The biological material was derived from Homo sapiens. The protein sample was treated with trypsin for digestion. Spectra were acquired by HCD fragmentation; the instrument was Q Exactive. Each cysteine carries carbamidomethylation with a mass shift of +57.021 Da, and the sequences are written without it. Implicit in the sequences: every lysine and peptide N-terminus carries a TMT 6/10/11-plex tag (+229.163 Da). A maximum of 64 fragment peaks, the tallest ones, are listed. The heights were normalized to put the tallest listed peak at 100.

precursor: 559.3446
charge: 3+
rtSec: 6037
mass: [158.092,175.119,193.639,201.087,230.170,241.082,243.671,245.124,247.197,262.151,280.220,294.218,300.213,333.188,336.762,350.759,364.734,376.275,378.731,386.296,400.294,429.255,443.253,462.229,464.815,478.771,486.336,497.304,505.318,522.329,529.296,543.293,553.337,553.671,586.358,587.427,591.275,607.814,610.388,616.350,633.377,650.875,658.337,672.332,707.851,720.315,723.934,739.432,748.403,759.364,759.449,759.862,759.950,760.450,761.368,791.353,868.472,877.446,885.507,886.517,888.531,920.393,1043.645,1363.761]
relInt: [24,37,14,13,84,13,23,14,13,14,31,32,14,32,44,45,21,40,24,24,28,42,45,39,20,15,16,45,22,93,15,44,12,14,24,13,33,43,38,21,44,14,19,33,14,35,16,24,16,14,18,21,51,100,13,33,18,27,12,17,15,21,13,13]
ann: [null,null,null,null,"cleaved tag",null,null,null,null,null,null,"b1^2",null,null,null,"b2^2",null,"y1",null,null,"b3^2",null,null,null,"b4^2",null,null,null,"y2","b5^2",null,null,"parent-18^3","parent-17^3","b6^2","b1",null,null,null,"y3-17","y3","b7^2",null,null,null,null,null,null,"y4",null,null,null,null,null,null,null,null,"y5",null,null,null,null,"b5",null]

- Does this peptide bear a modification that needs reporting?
  Modifications to report: none.

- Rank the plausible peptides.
  KLVEDQEK
Certainty: confident, 99%
Apparently also in the isolation window: RQLEEAEEEASR (3+, m/z 559.29): y1 175.119, y2 262.151, y3 333.188, y4 462.229, y5 591.275, y6 720.315, y7 791.353, y8 920.393